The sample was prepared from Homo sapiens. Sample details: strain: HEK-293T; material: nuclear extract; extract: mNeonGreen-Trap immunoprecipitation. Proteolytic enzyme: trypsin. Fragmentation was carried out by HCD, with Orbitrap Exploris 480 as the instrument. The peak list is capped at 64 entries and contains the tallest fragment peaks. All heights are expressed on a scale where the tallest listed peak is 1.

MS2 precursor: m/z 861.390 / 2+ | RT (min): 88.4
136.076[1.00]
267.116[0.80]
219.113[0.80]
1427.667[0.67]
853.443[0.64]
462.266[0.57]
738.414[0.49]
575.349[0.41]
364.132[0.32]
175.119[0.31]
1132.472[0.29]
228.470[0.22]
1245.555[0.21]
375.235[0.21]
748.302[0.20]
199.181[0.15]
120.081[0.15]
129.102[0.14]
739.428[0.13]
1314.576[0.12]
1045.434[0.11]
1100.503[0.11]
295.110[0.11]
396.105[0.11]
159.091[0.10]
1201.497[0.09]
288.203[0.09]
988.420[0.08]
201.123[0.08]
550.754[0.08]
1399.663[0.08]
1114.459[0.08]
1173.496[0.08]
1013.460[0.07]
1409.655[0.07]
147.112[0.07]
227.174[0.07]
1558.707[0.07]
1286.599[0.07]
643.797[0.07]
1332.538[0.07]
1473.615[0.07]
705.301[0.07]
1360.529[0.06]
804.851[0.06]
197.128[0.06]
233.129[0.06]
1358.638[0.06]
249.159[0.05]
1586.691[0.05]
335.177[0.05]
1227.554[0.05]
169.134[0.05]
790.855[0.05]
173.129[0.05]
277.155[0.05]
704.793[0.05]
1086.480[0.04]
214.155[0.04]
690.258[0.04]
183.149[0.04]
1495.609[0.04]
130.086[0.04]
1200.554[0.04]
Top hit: no confident match